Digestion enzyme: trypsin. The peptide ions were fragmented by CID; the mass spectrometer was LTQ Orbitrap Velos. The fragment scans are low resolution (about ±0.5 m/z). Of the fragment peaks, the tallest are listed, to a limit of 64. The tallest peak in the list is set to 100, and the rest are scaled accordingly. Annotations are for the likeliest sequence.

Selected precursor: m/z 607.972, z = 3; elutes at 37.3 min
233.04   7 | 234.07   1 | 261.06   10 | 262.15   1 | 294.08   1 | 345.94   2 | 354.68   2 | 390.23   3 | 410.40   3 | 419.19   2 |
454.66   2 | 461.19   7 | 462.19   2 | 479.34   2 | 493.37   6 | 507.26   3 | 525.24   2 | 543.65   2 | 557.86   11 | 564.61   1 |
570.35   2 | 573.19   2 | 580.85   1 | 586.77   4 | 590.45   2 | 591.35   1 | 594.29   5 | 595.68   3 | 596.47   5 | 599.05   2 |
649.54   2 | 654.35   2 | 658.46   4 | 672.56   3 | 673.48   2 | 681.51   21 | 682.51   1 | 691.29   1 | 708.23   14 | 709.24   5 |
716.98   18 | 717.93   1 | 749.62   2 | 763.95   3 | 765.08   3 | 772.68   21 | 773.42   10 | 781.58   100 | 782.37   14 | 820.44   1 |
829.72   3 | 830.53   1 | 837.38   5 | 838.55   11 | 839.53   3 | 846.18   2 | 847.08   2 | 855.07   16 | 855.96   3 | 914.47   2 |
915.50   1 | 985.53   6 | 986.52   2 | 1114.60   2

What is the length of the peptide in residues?
The peptide is 16 residues long.

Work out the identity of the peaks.
261.06 b2 | 390.23 b3 | 419.19 y7++ | 461.19 b4 | 462.19 b4 13C | 493.37 b9++ | 507.26 y4 | 557.86 b10++ | 594.29 y5 | 681.51 y12++ | 708.23 y6 | 709.24 y6 13C | 716.98 y13++ | 765.08 b14++ | 772.68 y14-H2O++ or y14-NH3++ | 773.42 a7 | 781.58 y14++ | 837.38 y7 | 838.55 b15++ | 855.07 y15++ | 914.47 b8 | 915.50 b8 13C | 985.53 b9 | 986.52 b9 13C | 1114.60 b10

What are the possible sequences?
IFEAPKDLAENSNVM[Oxidation]K - firm

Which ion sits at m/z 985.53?
At m/z 985.53: b9, corresponding to the first 9 residues (IFEAPKDLA), charge 1+.